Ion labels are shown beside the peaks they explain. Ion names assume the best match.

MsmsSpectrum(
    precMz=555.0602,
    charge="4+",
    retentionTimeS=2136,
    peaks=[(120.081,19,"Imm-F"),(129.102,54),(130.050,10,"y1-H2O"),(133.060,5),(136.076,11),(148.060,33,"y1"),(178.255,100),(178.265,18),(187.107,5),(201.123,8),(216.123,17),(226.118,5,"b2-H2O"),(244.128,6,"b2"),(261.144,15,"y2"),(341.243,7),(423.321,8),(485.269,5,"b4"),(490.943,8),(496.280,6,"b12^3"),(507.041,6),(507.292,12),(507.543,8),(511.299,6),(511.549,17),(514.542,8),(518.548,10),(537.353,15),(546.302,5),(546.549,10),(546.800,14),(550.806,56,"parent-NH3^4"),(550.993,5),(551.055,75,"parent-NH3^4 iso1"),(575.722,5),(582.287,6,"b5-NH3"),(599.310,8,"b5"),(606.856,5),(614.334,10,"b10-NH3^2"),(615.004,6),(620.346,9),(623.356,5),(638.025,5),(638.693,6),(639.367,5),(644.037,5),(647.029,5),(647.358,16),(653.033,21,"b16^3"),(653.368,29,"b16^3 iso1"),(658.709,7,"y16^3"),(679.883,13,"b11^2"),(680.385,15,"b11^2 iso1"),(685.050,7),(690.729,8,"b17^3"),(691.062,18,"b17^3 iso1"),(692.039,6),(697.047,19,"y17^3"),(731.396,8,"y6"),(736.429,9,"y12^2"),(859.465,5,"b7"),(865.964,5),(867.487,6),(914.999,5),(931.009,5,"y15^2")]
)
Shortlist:
* KDLQNFLKKENKNEKVIE: confident
Formula: C98H165N27O31
Matched intensity: 47%
Cleavages seen: 11 of 17
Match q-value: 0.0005
Species: Homo sapiens
Neutral mass: 2216.212 Da
Order not fixed by the main ion series: K8-N11, N13-V16

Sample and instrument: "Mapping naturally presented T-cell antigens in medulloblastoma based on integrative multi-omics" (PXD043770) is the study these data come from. Sample: Homo sapiens. Recorded for this sample: material: brain tumor tissue; clinical group: medulloblastoma; extract: HLA class II immunoprecipitation (Tü39 and L243). These are peptides measured without any protease digest. Acquisition: HCD on Orbitrap Fusion Lumos.